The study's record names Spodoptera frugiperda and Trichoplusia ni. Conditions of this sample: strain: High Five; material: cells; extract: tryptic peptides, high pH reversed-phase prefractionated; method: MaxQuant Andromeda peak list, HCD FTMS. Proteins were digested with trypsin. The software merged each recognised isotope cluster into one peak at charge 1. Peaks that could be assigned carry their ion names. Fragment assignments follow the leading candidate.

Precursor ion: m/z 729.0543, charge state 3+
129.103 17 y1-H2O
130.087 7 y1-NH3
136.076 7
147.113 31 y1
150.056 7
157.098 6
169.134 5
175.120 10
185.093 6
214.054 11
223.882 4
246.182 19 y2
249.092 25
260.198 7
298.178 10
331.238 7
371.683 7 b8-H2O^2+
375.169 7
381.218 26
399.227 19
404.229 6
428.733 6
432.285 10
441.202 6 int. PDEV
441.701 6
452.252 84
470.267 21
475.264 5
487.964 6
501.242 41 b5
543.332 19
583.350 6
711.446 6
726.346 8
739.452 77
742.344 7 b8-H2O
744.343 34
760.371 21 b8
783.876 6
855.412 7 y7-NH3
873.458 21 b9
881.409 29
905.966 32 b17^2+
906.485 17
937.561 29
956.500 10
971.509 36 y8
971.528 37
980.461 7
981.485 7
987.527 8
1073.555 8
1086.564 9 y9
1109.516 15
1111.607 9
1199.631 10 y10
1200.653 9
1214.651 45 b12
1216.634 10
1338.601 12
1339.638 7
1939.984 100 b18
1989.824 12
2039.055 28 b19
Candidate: RAASN[Deamidated]ASTLIIDVREPDEVK (probable)
Modifications: deamidation on N5; Molecular formula: C92H157N27O34; Calculated mass: 2184.1386 Da; Mass error: +1.1 ppm; Explained intensity: 39%; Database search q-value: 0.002; Source protein: Thiosulfate sulfurtransferase, mitochondrial (LOC113500775, A0A7E5W9V7); Species: Trichoplusia ni; Measured neutral mass: 2184.141 Da; Order not fixed by the main ion series: R1-N5, A6-T8, V13-D17